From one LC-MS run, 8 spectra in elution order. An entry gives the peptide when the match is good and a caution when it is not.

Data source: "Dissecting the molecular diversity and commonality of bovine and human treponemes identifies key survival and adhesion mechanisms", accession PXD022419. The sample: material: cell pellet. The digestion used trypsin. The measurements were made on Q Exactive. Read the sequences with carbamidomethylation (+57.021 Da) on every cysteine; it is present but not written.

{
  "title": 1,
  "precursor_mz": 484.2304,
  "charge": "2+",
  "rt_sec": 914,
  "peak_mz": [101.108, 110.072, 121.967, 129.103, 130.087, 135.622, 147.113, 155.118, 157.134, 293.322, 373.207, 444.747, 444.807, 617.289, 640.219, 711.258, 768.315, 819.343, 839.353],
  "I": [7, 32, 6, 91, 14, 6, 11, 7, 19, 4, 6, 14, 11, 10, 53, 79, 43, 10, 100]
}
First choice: KQYEDER (0.35)
Assigned peaks:
839.353  y6
101.108  a1

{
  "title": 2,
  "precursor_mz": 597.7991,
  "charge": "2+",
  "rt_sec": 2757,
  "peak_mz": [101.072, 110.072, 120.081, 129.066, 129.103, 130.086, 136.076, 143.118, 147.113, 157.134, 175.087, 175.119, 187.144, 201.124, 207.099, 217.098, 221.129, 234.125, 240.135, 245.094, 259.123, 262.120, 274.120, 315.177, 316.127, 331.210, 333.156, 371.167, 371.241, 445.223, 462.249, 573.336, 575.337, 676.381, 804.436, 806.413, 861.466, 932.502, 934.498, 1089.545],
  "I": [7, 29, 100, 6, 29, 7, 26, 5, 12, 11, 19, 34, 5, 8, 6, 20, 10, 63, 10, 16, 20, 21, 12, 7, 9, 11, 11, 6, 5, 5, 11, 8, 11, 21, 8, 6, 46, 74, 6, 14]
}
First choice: GTVMGICISEK (0.60)
Assigned peaks:
129.103  y1-H2O
147.113  y1
240.135  b3-H2O
130.086  y1-NH3
806.413  y7
Probably co-isolated: NFAGQTLMGVR (2+), giving y1 175.119, b2 262.120, y3 331.210, b3 333.156, y4 462.249, y5 575.337, y6 676.381, y7 804.436, y8 861.466, y9 932.502

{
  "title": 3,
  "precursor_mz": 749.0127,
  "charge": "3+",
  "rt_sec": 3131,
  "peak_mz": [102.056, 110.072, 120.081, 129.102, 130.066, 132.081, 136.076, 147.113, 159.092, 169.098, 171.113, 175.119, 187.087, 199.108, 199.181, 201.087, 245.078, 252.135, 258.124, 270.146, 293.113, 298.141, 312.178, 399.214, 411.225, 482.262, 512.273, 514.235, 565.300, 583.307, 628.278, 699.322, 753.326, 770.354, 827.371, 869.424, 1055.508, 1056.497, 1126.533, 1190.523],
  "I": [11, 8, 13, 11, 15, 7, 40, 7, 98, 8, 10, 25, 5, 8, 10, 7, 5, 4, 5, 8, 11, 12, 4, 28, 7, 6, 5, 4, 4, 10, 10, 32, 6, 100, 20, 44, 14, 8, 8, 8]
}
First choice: no confident match

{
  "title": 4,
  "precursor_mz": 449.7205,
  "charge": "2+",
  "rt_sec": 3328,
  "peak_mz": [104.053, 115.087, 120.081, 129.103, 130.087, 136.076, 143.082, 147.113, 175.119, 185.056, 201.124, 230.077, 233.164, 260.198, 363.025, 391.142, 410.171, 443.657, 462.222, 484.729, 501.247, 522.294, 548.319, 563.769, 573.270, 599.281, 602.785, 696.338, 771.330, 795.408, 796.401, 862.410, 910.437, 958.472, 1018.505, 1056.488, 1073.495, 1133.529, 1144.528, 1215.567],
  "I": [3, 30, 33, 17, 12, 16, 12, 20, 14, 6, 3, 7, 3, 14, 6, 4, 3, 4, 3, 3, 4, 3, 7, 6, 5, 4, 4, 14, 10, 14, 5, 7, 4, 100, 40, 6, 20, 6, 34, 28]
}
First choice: DNFFDIK (0.60)
Assigned peaks:
120.081  immonium F
147.113  y1
129.103  y1-H2O
260.198  y2
130.087  y1-NH3
230.077  b2
522.294  y4

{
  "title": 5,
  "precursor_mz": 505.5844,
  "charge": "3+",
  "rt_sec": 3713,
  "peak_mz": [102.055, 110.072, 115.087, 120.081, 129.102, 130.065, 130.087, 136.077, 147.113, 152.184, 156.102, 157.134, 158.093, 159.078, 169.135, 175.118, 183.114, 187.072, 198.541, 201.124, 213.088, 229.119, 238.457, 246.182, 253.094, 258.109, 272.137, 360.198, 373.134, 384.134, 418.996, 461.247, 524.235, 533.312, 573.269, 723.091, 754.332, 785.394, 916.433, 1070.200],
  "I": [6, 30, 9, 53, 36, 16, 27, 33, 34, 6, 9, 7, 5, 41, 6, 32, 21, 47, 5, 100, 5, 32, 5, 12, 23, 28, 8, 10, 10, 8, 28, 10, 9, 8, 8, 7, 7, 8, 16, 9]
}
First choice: LDAADIMHDWTVK (0.95)
Elemental formula: C67H103N17O21S
Calculated mass: 1513.7235 Da
Precursor error: +5.2 ppm
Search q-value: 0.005
Assigned peaks:
201.124  a2
129.102  y1-H2O
147.113  y1
229.119  b2
110.072  immonium H
258.109  internal DAA
130.087  y1-NH3
916.433  y7
246.182  y2
373.134  internal DAAD
384.134  internal MHD
785.394  y6
533.312  y4

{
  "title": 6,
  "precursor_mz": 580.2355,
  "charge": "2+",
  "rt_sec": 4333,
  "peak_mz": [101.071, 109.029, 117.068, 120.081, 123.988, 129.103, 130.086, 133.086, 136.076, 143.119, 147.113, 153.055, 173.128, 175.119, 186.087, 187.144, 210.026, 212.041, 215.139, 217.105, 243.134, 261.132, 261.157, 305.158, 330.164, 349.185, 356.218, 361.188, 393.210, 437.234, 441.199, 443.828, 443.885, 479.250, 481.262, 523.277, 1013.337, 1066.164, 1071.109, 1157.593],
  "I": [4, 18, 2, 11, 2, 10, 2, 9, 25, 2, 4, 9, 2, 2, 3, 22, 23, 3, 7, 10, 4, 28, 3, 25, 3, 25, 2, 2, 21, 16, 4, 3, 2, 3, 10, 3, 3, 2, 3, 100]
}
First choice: no reliable match

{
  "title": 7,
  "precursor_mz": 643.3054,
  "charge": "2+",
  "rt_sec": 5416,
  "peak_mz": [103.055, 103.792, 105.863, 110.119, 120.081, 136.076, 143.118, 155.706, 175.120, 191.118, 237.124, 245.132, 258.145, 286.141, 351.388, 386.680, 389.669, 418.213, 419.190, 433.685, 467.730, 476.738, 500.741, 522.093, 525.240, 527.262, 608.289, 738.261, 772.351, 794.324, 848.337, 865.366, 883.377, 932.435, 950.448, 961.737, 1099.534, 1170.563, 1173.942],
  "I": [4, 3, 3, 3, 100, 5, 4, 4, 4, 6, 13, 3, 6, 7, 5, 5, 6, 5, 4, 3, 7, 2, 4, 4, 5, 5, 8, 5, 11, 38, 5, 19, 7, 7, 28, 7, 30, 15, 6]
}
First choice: unassigned

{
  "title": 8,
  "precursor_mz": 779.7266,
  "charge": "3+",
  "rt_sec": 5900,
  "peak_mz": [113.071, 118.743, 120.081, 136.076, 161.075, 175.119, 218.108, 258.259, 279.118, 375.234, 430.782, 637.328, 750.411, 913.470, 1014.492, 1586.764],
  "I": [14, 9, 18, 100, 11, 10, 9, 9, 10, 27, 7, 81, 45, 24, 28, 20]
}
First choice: unknown